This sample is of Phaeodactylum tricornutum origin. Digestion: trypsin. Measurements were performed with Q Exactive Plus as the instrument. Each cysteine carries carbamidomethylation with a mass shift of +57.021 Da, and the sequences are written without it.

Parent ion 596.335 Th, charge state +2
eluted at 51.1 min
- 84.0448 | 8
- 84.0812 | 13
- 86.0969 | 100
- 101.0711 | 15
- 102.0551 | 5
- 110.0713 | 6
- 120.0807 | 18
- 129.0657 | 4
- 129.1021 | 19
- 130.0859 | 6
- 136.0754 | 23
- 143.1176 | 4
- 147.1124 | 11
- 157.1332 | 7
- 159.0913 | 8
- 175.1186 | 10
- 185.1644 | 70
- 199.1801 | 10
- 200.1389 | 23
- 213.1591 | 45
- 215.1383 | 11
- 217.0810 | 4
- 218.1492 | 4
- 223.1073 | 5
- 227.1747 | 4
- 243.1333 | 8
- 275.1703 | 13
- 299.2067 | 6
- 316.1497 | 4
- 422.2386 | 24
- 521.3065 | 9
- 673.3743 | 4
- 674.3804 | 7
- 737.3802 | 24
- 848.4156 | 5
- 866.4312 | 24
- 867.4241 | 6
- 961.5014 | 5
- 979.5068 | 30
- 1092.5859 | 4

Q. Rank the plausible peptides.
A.
1. VLLESEVFGAK, 99%

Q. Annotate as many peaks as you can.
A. 84.0448 immonium E-18 | 84.0812 immonium K-17 | 86.0969 immonium L/I | 101.0711 int(GA-28) | 102.0551 immonium E | 120.0807 immonium F | 129.0657 int(GA) | 129.1021 y1-18 | 130.0859 y1-17 | 147.1124 y1 | 185.1644 a2 | 199.1801 int(LL-28) | 200.1389 y2-18 | 213.1591 b2 | 215.1383 int(LE-28) | 217.0810 int(ES) | 218.1492 y2 | 227.1747 int(LL) | 243.1333 int(LE) | 275.1703 y3 | 316.1497 int(SEV) | 422.2386 y4 | 521.3065 y5 | 737.3802 y7 | 848.4156 y8-18 | 961.5014 y9-18 | 979.5068 y9 | 1092.5859 y10